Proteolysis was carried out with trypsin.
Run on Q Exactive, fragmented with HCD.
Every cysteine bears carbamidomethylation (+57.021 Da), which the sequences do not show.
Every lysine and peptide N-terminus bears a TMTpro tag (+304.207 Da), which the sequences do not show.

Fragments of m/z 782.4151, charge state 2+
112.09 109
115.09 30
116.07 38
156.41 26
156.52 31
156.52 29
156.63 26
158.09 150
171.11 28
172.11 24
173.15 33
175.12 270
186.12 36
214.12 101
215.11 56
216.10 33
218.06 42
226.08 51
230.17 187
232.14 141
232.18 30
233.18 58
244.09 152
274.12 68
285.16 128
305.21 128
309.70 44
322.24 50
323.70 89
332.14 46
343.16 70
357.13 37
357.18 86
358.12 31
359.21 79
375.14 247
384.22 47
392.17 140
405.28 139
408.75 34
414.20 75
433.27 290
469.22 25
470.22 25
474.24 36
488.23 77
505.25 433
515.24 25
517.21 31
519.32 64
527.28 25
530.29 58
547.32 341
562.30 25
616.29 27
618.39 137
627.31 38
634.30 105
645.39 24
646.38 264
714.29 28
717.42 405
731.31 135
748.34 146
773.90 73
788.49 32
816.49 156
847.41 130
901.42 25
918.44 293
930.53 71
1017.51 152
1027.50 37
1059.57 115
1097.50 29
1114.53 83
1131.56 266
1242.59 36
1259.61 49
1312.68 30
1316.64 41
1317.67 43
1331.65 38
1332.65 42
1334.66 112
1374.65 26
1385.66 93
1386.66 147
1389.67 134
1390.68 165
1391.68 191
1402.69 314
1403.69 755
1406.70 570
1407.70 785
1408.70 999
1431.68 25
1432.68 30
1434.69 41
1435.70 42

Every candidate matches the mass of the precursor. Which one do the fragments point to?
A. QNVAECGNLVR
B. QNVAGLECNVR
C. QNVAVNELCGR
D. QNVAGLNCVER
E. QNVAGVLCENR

It's C: QNVAVNELCGR.

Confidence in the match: 99%
Peak assignments: 112.09 imm(R-NH3), 158.09 y1-NH3, 171.11 internal VA, 175.12 y1, 186.12 internal NV-CO, 214.12 internal NV, 215.11 y2-NH3, 216.10 internal NE-CO, 218.06 internal CG, 226.08 internal NE-H2O, 232.14 y2, 244.09 internal NE, 274.12 internal LC, 285.16 internal NVA, 305.21 whole tag, 343.16 internal VNE, 357.18 internal NEL, 375.14 y3-NH3, 384.22 internal NVAV, 392.17 y3, 405.28 a1, 414.20 internal AVNE, 433.27 b1, 488.23 y4-NH3, 505.25 y4, 517.21 internal NELC, 519.32 a2, 530.29 b2-NH3, 547.32 b2, 616.29 y5-H2O, 618.39 a3, 634.30 y5, 646.38 b3, 717.42 b4, 731.31 y6-NH3, 748.34 y6, 773.90 p-NH3++, 788.49 a5, 816.49 b5, 847.41 y7, 901.42 y8-NH3, 918.44 y8, 930.53 b6, 1017.51 y9, 1059.57 b7, 1114.53 y10-NH3, 1131.56 y10